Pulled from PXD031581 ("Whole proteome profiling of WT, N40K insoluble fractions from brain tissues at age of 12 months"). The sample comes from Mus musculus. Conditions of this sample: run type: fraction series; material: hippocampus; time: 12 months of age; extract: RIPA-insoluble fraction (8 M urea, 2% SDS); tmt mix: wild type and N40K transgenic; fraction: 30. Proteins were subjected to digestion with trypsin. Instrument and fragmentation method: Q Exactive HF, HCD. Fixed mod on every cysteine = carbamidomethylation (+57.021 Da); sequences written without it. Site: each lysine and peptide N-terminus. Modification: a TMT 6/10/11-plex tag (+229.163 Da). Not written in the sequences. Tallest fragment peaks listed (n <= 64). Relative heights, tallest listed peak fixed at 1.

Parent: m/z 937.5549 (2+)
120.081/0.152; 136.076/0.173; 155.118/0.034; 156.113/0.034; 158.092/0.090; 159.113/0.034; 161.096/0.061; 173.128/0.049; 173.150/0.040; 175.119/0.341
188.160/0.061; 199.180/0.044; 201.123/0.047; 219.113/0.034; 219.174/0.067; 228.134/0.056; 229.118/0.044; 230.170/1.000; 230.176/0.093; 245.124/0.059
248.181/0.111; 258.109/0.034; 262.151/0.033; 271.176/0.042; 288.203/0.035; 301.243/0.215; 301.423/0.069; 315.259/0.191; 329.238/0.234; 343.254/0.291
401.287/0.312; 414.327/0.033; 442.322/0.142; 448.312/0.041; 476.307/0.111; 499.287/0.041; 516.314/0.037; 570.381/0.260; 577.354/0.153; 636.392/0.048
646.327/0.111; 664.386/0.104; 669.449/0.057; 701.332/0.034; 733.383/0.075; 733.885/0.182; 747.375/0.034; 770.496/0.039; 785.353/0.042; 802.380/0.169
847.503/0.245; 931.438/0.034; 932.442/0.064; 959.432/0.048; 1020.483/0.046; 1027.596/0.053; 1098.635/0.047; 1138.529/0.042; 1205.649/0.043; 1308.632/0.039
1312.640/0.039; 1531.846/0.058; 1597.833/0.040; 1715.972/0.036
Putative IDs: {"IVQVTAADAFLDLIR": "99%"}
Share of listed intensity explained: 53% | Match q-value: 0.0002 | From protein: Excitatory amino acid transporter 1 (Slc1a3, P56564) | Location: 161-175 | Neutral mass: 1873.095 Da | Order not shown by the fragments: A6-D8, F10-L11
What each peak is: y1 (175.12) | y2 (288.20) | y3 (401.29) | y4 (516.31) | y7 (847.50) | y11 (1205.65) | y14 (1531.85) | b1 (343.25) | b2 (442.32) | b3 (570.38) | b4 (669.45) | b5 (770.50) | b8 (1027.60) | b9 (1098.64) | y1-NH3 (158.09) | y2-NH3 (271.18) | y4-NH3 (499.29) | a1 (315.26) | a2 (414.33) | int. AAD (258.11) | immonium F (120.08) | whole tag (230.17)